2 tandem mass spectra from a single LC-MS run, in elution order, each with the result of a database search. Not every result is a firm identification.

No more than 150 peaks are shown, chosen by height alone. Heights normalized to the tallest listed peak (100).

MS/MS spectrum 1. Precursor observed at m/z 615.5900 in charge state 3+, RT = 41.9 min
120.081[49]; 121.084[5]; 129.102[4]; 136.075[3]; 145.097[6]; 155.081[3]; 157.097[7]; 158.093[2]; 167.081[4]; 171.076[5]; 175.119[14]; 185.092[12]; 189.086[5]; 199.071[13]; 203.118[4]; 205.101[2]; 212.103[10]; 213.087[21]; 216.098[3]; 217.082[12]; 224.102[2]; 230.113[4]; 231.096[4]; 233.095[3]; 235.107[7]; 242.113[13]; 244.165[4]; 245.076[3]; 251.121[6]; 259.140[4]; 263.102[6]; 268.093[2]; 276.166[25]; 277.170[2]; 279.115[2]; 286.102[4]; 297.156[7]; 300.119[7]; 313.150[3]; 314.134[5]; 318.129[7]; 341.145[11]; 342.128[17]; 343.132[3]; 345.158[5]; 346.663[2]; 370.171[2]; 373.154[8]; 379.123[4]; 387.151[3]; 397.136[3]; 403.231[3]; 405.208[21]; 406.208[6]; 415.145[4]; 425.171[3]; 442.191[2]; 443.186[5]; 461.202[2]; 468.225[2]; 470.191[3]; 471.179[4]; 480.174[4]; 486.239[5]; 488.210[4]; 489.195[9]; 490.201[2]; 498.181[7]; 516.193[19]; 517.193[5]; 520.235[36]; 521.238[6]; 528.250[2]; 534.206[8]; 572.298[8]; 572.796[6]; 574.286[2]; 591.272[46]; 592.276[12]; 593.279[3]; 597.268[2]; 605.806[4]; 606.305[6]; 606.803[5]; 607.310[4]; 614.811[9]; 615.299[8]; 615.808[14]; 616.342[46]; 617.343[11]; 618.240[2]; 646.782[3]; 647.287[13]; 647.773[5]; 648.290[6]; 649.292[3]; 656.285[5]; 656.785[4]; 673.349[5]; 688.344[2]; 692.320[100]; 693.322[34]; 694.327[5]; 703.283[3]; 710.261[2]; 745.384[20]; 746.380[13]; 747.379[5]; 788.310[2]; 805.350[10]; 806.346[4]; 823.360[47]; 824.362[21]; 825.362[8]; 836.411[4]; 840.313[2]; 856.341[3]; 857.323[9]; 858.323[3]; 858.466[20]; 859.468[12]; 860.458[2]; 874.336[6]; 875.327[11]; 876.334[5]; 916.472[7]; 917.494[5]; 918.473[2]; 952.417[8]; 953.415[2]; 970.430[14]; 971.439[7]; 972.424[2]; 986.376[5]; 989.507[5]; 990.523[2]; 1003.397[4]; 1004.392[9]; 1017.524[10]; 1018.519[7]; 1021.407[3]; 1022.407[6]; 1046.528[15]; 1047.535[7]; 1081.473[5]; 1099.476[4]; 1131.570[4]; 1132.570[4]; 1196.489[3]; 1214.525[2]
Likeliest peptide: ESSETPDQFMTADETR isolated at M+1
Match confidence: low
Other candidates: ESSETPDQ[Deamidated]FMTADETR [very low]
Peak labels for the leading candidate: 692.320 is y6 | 120.081 is imm. F | 823.360 is y7 | 591.272 is y5 | 520.235 is y4 | 693.322 is y6 isotope | 276.166 is y2 | 824.362 is y7 isotope | 405.208 is y3 | 213.087 is int(PD) | 516.193 is b5-H2O | 970.430 is y8 | 175.119 is y1 | 647.287 is y11-H2O^2+ isotope | 199.071 is b2-H2O | 592.276 is y5 isotope | 217.082 is b2 | 185.092 is int(PD-CO) | 341.145 is int(PDQ) | 805.350 is y7-H2O | 857.323 is b8-NH3 | 1004.392 is b9-NH3 | 825.362 is y7 2nd isotope | 534.206 is b5 | 952.417 is y8-H2O | 971.439 is y8 isotope | 300.119 is int(SET-H2O) | 318.129 is int(SET) | 874.336 is b8 | 406.208 is y3 isotope | 521.238 is y4 isotope | 251.121 is int(FM-CO) | 1022.407 is b9 isotope | 189.086 is a2 | 517.193 is b5-H2O isotope | 694.327 is y6 2nd isotope | 314.134 is int(TPD) | 121.084 is imm. F isotope | 415.145 is b4-H2O | 231.096 is int(ET) | 488.210 is int(PDQF) | 806.346 is y7-H2O isotope | 259.140 is y2-NH3 | 286.102 is b3-H2O | 1003.397 is b9-H2O | 1021.407 is b9 | 245.076 is int(DE) | 646.782 is y11-H2O^2+ | 593.279 is y5 2nd isotope | 1196.489 is y10-NH3 | 233.095 is int(MT) | 858.323 is b8-NH3 isotope | 158.093 is y1-NH3 | 442.191 is int(TPDQ) | 205.101 is int(MT-CO) | 346.663 is y6^2+ | 277.170 is y2 isotope | 279.115 is int(FM) | 953.415 is y8-H2O isotope

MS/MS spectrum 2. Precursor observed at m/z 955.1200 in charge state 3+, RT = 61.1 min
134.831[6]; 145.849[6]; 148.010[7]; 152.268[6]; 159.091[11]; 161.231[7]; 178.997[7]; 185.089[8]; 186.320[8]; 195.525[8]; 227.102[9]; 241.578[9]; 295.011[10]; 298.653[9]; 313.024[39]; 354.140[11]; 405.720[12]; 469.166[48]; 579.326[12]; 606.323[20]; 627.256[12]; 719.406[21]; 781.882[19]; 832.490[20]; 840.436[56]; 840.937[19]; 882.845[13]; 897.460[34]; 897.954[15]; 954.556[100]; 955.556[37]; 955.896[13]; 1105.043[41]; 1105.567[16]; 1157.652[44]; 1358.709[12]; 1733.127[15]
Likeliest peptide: [Gln->pyro-Glu]-QNQDWTQWNPSHSNPEVLLQTTTR
Match confidence: high
Peak labels: 840.436 is y15^2+ | 469.166 is b4 | 1157.652 is y10 | 1105.043 is y19^2+ | 897.460 is y16^2+ | 719.406 is y6 | 606.323 is y5 | 832.490 is y7 | 840.937 is y15^2+ isotope | 897.954 is y16^2+ isotope | 579.326 is y10^2+ | 1358.709 is y12 | 354.140 is b3 | 159.091 is imm. W | 227.102 is int(PE)

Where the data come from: The specimen is from Homo sapiens. The sample was digested using trypsin. MS/MS fragmentation: HCD.